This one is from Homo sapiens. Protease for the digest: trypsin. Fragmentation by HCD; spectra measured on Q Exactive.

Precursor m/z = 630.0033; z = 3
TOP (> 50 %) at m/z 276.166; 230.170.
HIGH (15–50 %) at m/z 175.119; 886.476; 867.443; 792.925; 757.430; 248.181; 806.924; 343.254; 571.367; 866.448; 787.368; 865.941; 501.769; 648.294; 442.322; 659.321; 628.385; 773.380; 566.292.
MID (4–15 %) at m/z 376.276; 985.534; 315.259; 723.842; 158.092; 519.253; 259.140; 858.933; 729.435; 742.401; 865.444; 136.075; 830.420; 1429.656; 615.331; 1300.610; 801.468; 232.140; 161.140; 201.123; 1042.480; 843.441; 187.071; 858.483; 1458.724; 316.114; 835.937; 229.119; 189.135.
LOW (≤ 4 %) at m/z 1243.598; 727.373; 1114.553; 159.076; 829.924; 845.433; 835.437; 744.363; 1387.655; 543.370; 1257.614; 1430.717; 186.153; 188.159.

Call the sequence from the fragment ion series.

Since the precursor at m/z 630.0033 has charge 3+, its neutral mass is 1886.988 Da.

Take water plus a proton (19.018) as the start and read the y series from the C-terminus:
y1 175.119: +156.101 = R
y2 276.166: +101.047 = T
y4 519.253: +243.087 = a gap (could be D + Q, or E + N, or G + W, in either order)
y5 648.294: +129.041 = E
MH+ minus the last y ion: 1239.70 = a gap (residues unknown)

The b ions, taken from the N-terminus, build up from a proton (1.007):
b1 343.254: +342.247 = L/I with the terminal +229.16
b2 442.322: +99.068 = V
b3 571.367: +129.045 = E
b4 628.385: +57.018 = G
b5 757.430: +129.045 = E
b6 886.476: +129.046 = E
b7 985.534: +99.058 = V

b 985.534 plus y 648.294 differs from the neutral mass plus two protons by 255.17 = a gap (could be R + V, in either order)

Sequence with mass gaps: [TMT6plex]-LVEGEEV<gap 255.17>E<gap 243.087>TR. I and L are not distinguished.

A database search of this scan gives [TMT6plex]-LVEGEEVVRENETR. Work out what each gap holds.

255.17: VR, 255.170 by calculation
243.087: NE, 243.086 by calculation
Peptide mass: 1886.990 Da (calculated).

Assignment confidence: confident
Labelled peaks: 175.119 [y1+], 276.166 [y2+], 519.253 [y4+], 648.294 [y5+], 501.769 [y8++], 566.292 [y9++], 659.321 [y11++], 723.842 [y12++], 773.380 [y13++], 343.254 [b1+], 442.322 [b2+], 571.367 [b3+], 628.385 [b4+], 757.430 [b5+], 886.476 [b6+], 985.534 [b7+], 742.401 [b11++], 806.924 [b12++], 158.092 [y1-NH3+], 259.140 [y2-NH3+], 787.368 [y6-NH3+], 1114.553 [y9-NH3+], 1243.598 [y10-NH3+], 1300.610 [y11-NH3+], 1429.656 [y12-NH3+], 315.259 [a1+], 543.370 [a3+], 729.435 [a5+], 858.483 [a6+], 159.076 [int. EG-CO], 187.071 [int. EG], 201.123 [int. VE-CO], 229.119 [int. VE], 316.114 [int. EGE], 230.170 [whole tag]